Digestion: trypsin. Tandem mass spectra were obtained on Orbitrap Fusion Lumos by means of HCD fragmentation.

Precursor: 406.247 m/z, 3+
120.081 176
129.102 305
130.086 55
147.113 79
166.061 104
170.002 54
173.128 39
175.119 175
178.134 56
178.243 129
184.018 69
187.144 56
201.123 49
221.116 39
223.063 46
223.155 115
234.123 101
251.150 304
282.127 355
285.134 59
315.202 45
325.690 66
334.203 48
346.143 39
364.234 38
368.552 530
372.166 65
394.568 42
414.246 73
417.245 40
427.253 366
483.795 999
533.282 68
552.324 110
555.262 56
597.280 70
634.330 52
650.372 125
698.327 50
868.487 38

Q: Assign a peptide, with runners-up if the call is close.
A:
- LHLSVPRPAAR, 0.99

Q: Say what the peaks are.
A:
y1	175.119
y4	414.246
y6^2	334.203
y8^2	427.253
y9^2	483.795
y10^2	552.324
y10^3	368.552
b2	251.150
b3	364.234
y6-17	650.372
y6-17^2	325.690
a2	223.155
internal LS-28	173.128
internal LS	201.123